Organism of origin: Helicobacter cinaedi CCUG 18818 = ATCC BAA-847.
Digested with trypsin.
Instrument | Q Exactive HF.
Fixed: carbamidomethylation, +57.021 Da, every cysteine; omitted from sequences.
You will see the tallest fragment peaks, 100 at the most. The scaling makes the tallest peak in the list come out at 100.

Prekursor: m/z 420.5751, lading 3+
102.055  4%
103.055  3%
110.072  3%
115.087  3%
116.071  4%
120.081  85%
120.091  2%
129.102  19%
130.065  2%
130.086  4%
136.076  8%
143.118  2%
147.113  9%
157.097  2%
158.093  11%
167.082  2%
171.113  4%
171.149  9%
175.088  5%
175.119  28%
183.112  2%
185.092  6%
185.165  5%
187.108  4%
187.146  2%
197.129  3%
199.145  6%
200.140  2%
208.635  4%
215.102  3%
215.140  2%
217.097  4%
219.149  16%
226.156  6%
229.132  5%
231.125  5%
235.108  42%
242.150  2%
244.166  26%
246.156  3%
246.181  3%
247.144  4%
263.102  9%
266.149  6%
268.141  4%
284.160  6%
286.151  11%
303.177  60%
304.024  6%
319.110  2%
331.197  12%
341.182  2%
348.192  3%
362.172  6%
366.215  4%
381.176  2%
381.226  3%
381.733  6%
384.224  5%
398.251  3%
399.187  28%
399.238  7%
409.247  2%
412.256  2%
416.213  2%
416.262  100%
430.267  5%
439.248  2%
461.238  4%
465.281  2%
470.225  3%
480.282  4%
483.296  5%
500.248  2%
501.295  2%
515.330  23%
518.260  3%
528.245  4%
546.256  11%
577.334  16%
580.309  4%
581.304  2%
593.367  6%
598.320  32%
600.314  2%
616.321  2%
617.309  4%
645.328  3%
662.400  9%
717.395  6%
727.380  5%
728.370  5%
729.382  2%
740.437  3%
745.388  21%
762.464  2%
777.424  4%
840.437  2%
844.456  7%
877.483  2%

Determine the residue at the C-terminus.
Arginine [R].

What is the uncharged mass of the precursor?
1258.703 Da, obtained as 3 × (m/z − 1.00728).

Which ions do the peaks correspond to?
Imm-F at 120.081 | internal LG-CO at 143.118 | internal PS-CO at 157.097 | y1-NH3 at 158.093 | internal PS-H2O at 167.082 | internal LG at 171.113 | y1 at 175.119 | b2-NH3 at 183.112 | internal PS at 185.092 | internal SV at 187.108 | b2 at 200.140 | y4++ at 208.635 | internal VD at 215.102 | y2-NH3 at 229.132 | internal DF-CO at 235.108 | b5++ at 242.150 | y2 at 246.156 | internal DF at 263.102 | internal PSV-H2O at 266.149 | internal PSV at 284.160 | y3-NH3 at 286.151 | y3 at 303.177 | internal VDF at 362.172 | b4-H2O at 366.215 | b4 at 384.224 | y4-H2O at 398.251 | internal PSVD at 399.187 | y4-NH3 at 399.238 | y4 at 416.262 | internal VDFV at 461.238 | b5-H2O at 465.281 | b5 at 483.296 | y5 at 515.330 | internal PSVDF at 546.256 | b6-H2O at 580.309 | b6 at 598.320 | internal PSVDFV at 645.328 | y6 at 662.400 | a7 at 717.395 | b7-H2O at 727.380 | b7 at 745.388 | y7 at 777.424 | b8 at 844.456

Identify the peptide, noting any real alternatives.
KAPSVDFVLGAR
Estimated probability: 0.99
Likely also present: VFLAYVK [z=2] - y1 at 147.113 | y2 at 246.181 | b2 at 247.144 | y3 at 409.247 | y4 at 480.282 | y5 at 593.367 | y6 at 740.437